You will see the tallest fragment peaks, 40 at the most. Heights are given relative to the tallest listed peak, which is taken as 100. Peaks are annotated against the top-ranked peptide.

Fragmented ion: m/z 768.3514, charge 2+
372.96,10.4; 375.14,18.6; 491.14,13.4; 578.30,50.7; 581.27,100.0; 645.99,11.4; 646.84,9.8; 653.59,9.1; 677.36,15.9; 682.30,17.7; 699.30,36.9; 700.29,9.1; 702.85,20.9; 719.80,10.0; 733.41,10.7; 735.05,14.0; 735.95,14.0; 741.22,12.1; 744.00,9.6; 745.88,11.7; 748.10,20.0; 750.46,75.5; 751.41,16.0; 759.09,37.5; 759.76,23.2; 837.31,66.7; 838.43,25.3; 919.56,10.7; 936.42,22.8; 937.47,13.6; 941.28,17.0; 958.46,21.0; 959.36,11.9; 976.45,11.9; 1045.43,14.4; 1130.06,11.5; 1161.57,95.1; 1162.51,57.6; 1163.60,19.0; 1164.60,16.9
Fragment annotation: 375.14 = b3 | 491.14 = y4 | 578.30 = y5 | 581.27 = y10^2+ | 645.99 = y11^2+ | 677.36 = y6 | 682.30 = b6-17 | 699.30 = b6 | 700.29 = b6 13C | 702.85 = y12^2+ | 759.09 = prec-18^2+ | 837.31 = y7 | 838.43 = y7 13C | 936.42 = y8 | 937.47 = y8 13C | 958.46 = b8 | 959.36 = b8 13C | 1045.43 = b9 | 1161.57 = y10 | 1162.51 = y10 13C
ID: MNEPQVC[+57.0215]VSTTNR - 99%
Theoretical neutral mass: 1534.6868 Da | Matched intensity: 66% | Backbone bonds with an ion: 8 of 12 | Taxon: Ceratopteris richardii | Observed mass: 1534.688 Da | Order taken from the database: P4-Q5, T10-R13

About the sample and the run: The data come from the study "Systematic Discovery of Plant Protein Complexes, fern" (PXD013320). In terms of species, the sample is from Ceratopteris richardii. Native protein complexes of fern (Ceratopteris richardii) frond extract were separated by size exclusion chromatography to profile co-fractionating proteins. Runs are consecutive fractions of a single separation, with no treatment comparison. The sample: run type: fraction series; material: frond extract; extract: native extract, size exclusion chromatography. The peptides come from proteins digested with trypsin. Measured on Orbitrap Fusion. Expect fragment mass errors of up to 0.5 m/z.